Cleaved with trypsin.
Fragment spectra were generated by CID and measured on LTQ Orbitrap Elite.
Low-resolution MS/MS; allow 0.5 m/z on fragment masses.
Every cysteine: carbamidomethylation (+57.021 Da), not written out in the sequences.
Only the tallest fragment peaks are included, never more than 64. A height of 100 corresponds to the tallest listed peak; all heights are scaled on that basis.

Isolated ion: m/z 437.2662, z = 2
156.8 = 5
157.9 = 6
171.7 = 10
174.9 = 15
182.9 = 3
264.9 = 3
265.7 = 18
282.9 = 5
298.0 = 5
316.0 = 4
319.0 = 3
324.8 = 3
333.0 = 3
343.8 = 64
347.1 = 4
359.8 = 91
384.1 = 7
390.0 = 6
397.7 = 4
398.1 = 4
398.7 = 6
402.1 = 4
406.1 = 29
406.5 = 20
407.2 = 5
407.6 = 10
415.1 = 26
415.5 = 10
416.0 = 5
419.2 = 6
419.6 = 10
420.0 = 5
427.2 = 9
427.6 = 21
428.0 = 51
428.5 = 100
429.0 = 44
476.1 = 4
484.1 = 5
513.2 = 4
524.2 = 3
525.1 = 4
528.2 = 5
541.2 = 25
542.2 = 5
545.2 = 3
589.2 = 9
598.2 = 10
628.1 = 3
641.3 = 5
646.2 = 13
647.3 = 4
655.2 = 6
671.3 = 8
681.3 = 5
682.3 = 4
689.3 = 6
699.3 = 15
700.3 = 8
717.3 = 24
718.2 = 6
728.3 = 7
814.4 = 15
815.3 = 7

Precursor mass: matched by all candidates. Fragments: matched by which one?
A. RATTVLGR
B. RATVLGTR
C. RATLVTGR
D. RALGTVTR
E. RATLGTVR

B: RATVLGTR. Ion matches (b and y): 6 for A, 9 for B, 7 for C, 7 for D and 5 for E.

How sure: 99%
What each peak is: 157.9 y1-NH3, 174.9 y1, 316.0 y3-NH3, 333.0 y3, 428.5 prec-H2O++, 513.2 a5, 524.2 b5-NH3, 528.2 y5-NH3, 541.2 b5, 542.2 b5 13C, 545.2 y5, 598.2 b6, 646.2 y6, 647.3 y6 13C, 671.3 a7, 681.3 b7-H2O, 699.3 b7, 717.3 y7, 718.2 y7 13C